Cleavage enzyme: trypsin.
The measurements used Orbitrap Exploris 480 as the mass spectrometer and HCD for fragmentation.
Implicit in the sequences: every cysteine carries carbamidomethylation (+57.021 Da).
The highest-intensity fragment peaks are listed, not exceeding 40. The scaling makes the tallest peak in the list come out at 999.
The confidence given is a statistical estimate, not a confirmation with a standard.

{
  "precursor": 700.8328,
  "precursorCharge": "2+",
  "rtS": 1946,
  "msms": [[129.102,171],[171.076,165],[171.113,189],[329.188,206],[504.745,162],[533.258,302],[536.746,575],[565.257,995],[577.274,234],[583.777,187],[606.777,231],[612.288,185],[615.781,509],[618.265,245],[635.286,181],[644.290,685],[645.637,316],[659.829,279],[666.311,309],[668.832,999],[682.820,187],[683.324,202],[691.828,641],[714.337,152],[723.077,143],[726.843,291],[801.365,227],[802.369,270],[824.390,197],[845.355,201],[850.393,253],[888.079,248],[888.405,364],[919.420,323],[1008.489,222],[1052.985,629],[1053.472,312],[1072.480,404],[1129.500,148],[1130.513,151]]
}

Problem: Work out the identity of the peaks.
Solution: y5 577.27; y6 +H 714.34; y7 +S 801.37; y8 +S 888.41; y12^2 615.78; y13^2 +G 644.29; b2 +IG 171.11; b4 +TG 329.19; b9 824.39; b11 +TM(+15.99) 1072.48; b11^2 536.75; b12 +G 1129.50; b12^2 565.26; y10-CH4SO 1008.49; y12-H2O^2 606.78; y13-H2O^2 635.29; precursor-CH4SO^2 668.83; precursor-H2O^2 691.83; b12 M+1 1130.51

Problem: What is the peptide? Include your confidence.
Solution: IGTGPSSSHTM(+15.99)GPR (firm, 99%)